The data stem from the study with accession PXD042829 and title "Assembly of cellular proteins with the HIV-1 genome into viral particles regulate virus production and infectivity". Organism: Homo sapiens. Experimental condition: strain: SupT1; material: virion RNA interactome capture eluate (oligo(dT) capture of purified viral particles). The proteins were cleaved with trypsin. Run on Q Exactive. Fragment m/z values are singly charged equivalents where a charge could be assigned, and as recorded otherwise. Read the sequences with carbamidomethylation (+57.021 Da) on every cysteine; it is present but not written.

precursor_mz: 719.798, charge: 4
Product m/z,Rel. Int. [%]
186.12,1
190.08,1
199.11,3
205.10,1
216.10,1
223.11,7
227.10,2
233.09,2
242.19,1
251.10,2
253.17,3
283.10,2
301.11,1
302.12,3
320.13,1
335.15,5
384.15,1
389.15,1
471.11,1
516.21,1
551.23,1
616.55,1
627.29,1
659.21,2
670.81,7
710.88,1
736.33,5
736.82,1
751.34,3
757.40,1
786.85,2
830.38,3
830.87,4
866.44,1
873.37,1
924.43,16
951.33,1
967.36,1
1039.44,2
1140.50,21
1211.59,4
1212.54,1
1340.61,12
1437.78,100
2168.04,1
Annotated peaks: 283.10 -> b3-H2O, 301.11 -> b3, 302.12 -> STM-H2O internal, 320.13 -> STM internal, 384.15 -> b4-H2O, 516.21 -> b5, 627.29 -> y11(2+), 659.21 -> b6-NH3, 670.81 -> y12(2+), 736.33 -> y13(2+), 786.85 -> y14(2+), 830.38 -> y15(2+), 830.87 -> y15(2+) iso1, 924.43 -> y8, 967.36 -> b8, 1039.44 -> y9, 1140.50 -> y10, 1340.61 -> y12
Putative IDs:
1. N[+0.9840]GQTNCYQSYSTMSITDCRETGSSK (prob. 80%)
2. NGQ[+0.9840]TNCYQSYSTMSITDCRETGSSK (prob. 5%)
3. something else (prob. 15%)
Positional isomers that this scan does not fully resolve.
Protein: Ribonuclease pancreatic (RNASE1, P61823); Location: 93-117; Taxon: Bos taurus; Neutral mass: 2875.163 Da